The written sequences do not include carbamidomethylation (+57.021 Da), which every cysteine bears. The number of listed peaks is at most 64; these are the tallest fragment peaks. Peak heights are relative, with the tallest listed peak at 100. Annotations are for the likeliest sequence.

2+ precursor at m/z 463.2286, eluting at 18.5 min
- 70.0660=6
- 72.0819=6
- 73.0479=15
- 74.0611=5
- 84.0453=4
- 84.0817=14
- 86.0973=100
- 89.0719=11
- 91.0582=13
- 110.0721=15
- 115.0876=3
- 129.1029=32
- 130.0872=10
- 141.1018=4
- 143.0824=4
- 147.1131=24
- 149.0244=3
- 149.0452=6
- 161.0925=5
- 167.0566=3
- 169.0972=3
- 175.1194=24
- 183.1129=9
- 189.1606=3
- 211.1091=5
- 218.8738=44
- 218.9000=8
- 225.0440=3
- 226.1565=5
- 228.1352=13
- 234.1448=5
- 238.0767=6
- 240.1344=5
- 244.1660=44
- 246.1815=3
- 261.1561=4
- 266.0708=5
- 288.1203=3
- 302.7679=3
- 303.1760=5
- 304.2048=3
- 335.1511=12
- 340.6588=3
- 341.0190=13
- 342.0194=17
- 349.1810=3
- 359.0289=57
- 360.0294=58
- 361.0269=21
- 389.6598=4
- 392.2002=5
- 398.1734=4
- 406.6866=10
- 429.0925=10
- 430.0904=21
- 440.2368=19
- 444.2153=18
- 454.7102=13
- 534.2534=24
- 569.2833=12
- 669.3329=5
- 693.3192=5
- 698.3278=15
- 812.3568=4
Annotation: y1 +R (175.1194); y2 +Q (303.1760); y3 +H (440.2368); y4 +E (569.2833); y5 +E (698.3278); y6 +N (812.3568); y6^2+ (406.6866); b2 +LN (228.1352); y5-18^2+ (340.6588); y6-17^2+ (398.1734); b2-17 (211.1091); prec-17^2+ (454.7102); immonium E-18 (84.0453); immonium L/I (86.0973); immonium H (110.0721)
Putative peptide: LNEEHQR, 99%
Mass error: +1.4 ppm | Intensity explained: 29% | Bonds covered: 6 of 6 | Residues whose order the peaks leave open: none

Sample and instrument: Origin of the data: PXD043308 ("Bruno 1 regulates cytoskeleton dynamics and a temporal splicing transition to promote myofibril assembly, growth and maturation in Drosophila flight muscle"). The sample derives from Drosophila melanogaster. Conditions of this sample: material: flight muscle. Digestion: trypsin. Data were collected with HCD fragmentation on Q Exactive HF.